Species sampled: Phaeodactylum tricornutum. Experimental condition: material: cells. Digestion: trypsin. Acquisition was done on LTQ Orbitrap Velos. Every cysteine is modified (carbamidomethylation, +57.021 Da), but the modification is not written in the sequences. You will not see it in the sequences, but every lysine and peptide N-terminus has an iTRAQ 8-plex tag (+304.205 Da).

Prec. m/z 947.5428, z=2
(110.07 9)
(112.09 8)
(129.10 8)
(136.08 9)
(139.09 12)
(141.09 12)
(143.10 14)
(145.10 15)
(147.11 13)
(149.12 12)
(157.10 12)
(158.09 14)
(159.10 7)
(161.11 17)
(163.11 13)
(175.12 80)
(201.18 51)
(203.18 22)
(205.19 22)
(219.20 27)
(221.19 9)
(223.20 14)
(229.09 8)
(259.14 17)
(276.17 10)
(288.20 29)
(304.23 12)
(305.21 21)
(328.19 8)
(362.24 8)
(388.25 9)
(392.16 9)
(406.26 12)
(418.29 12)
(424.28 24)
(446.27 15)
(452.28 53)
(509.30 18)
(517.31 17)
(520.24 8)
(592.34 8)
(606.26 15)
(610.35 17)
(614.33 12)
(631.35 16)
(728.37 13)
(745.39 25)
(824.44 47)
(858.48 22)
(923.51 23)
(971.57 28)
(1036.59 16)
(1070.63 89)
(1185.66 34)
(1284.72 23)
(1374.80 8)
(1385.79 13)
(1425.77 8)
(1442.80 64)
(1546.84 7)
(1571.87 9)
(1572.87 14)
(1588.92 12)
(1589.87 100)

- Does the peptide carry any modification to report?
  The answer is no.

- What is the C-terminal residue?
  Arginine (R).

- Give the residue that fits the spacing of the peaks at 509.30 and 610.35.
  The gap amounts to 101.05; the matching residue is threonine (T) at residue mass 101.05.

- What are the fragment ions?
  112.09  immonium R-NH3
158.09  y1-NH3
175.12  y1
229.09  int. NN
259.14  y2-NH3
276.17  y2
328.19  int. DVL
424.28  a1
446.27  y4
452.28  b1
509.30  b2
517.31  y5
592.34  b3-H2O
610.35  b3
614.33  y6-NH3
631.35  y6
728.37  y7-NH3
745.39  y7
824.44  b5
858.48  y8
923.51  b6
971.57  y9
1036.59  b7
1070.63  y10
1185.66  y11
1284.72  y12
1385.79  y13
1425.77  y14-NH3
1442.80  y14

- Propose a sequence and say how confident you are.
  FGTVDVLINNAGITR, probability 0.99

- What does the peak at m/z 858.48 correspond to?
  The identity of the m/z 858.48 peak is y8: the last 8 residues (INNAGITR), charge 1+.

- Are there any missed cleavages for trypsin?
  There are none.